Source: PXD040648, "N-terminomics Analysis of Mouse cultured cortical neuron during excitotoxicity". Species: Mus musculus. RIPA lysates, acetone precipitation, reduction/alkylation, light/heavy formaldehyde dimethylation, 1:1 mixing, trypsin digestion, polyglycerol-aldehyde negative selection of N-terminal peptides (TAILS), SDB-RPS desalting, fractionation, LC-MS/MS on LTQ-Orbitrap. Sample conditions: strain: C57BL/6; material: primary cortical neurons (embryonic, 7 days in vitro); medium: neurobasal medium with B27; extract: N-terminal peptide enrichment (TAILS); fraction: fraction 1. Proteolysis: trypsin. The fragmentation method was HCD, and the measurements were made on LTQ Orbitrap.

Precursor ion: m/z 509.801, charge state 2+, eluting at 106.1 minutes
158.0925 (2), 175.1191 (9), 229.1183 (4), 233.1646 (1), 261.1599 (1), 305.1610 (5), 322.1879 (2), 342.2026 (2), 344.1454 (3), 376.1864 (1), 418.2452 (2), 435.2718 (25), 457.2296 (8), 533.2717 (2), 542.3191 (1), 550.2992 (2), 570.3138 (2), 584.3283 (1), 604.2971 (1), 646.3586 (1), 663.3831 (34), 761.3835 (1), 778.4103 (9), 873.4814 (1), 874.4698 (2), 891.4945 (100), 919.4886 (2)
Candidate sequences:
#1 [+28.0313]-VLDLDLFR (90%)
Elemental formula: C48H79N11O13; Intensity explained: 97%; Cleavages seen: 7 of 7; Protein match: Serine--tRNA ligase, cytoplasmic (Sars1, P26638); Residues: 2-9; Neutral mass: 1017.587 Da; Residues whose order the peaks leave open: none
Assignments:
* 158.0925 = y1-NH3
* 175.1191 = y1
* 229.1183 = int(LD)
* 233.1646 = int(LF-CO)
* 261.1599 = int(LF)
* 305.1610 = y2-NH3
* 322.1879 = y2
* 342.2026 = int(LDL)
* 344.1454 = int(DLD)
* 376.1864 = int(DLF)
* 418.2452 = y3-NH3
* 435.2718 = y3
* 457.2296 = int(LDLD)
* 533.2717 = y4-NH3
* 550.2992 = y4
* 584.3283 = b5
* 646.3586 = y5-NH3
* 663.3831 = y5
* 761.3835 = y6-NH3
* 778.4103 = y6
* 873.4814 = y7-H2O
* 874.4698 = y7-NH3
* 891.4945 = y7